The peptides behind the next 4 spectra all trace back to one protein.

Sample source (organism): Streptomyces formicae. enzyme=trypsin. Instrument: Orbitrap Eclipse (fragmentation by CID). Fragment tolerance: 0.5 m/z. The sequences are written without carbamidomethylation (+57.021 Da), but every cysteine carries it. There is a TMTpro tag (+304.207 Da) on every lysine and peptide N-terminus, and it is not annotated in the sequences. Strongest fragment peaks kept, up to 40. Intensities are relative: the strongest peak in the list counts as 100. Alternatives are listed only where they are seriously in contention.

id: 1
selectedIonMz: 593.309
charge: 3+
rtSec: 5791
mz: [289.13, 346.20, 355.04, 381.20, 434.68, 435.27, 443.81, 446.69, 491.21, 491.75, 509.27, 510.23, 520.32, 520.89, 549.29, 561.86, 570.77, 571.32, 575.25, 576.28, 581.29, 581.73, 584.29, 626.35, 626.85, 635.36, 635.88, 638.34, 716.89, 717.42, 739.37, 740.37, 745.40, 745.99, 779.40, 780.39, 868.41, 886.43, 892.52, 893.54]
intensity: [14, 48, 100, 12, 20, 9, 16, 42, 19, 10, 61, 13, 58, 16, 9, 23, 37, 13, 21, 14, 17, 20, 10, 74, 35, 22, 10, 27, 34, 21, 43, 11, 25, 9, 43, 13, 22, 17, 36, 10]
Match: LMTELFTEYGGGR
Certainty: 99%
Other candidates: n/a
Ions assigned:
- 289.13: y3
- 346.20: y4
- 443.81: y8²⁺
- 491.21: y5-H2O or y9-H2O²⁺
- 509.27: y5
- 510.23: y5 iso1
- 520.32: b6²⁺
- 549.29: b2
- 561.86: b7-H2O²⁺
- 570.77: b7²⁺
- 626.35: b8-H2O²⁺
- 635.36: b8²⁺
- 638.34: y6
- 716.89: b9²⁺
- 739.37: y7
- 740.37: y7 iso1
- 745.40: b10²⁺
- 779.40: b4
- 780.39: b4 iso1
- 868.41: y8-H2O
- 886.43: y8
- 892.52: b5
- 893.54: b5 iso1

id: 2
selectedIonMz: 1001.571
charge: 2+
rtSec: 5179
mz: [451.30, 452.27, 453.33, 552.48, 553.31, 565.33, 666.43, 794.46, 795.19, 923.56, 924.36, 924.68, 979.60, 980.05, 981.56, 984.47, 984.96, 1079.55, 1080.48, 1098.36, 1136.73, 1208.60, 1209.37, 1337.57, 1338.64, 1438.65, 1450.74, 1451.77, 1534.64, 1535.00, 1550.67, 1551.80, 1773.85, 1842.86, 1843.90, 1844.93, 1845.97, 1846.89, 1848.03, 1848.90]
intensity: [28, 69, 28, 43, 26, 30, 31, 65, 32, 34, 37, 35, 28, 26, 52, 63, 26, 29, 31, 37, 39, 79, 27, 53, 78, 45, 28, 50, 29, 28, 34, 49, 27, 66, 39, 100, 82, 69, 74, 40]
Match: FLTEANVEELTK
Certainty: 99%
Other candidates: n/a
Ions assigned:
- 451.30: y1
- 452.27: b1
- 453.33: b1 iso1
- 552.48: y2
- 565.33: b2
- 666.43: b3
- 794.46: y4
- 795.19: b4
- 923.56: y5
- 1079.55: b7
- 1136.73: y7
- 1208.60: b8
- 1337.57: b9
- 1450.74: b10
- 1534.64: b11-NH3
- 1550.67: y11
- 1551.80: b11

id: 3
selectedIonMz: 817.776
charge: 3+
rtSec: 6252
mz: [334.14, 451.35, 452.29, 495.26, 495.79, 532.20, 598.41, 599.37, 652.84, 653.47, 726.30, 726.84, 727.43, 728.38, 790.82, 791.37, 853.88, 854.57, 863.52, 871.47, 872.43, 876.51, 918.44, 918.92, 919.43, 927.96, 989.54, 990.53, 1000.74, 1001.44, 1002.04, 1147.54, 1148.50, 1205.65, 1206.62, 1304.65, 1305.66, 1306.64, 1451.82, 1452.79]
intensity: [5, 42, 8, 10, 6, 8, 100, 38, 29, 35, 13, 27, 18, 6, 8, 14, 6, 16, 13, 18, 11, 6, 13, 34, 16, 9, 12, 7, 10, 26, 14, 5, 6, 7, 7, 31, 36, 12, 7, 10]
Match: LELTDITDVFEGSEFK
Certainty: 99%
Other candidates: n/a
Ions assigned:
- 451.35: y1
- 452.29: y1 iso1
- 495.26: b6²⁺
- 598.41: y2
- 599.37: y2 iso1
- 652.84: b9²⁺
- 726.84: b10²⁺
- 727.43: y3
- 728.38: y3 iso1
- 791.37: b11²⁺
- 853.88: b13-H2O²⁺
- 871.47: y5
- 872.43: y5 iso1
- 876.51: b5
- 918.92: b14-H2O²⁺
- 927.96: b14²⁺
- 989.54: b6
- 990.53: b6 iso1
- 1001.44: b15²⁺
- 1147.54: y7
- 1205.65: b8
- 1304.65: b9
- 1451.82: b10

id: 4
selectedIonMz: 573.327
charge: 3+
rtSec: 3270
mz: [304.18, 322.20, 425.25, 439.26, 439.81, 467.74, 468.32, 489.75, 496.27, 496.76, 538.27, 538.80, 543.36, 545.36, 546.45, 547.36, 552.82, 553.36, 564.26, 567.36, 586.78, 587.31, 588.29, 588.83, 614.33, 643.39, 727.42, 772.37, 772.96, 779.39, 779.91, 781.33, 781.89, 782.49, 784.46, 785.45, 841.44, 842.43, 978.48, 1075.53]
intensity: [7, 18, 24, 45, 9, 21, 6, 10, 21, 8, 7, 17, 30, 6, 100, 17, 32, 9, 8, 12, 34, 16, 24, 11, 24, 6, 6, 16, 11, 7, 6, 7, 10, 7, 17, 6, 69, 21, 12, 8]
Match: LGAPPHGGIAPGVDR
Certainty: 99%
Other candidates: n/a
Ions assigned:
- 322.20: b4²⁺
- 439.26: b6²⁺
- 467.74: b7²⁺
- 489.75: y10²⁺
- 496.27: b8²⁺
- 538.27: y11²⁺
- 543.36: y5
- 546.45: b3
- 547.36: b3 iso1
- 552.82: b9²⁺
- 567.36: parent-H2O³⁺
- 586.78: y12²⁺
- 588.29: b10²⁺
- 614.33: y6
- 643.39: b4
- 727.42: y7
- 772.37: b14²⁺
- 784.46: y8
- 785.45: y8 iso1
- 841.44: y9
- 842.43: y9 iso1
- 978.48: y10
- 1075.53: y11

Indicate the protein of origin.
Aspartate--tRNA ligase (aspS, A0A291QBJ1).

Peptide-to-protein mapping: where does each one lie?
LMTELFTEYGGGR (256-268), LELTDITDVFEGSEFK (297-312), FLTEANVEELTK (368-379), LGAPPHGGIAPGVDR (521-535).

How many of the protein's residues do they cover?
56/592 residues (9%).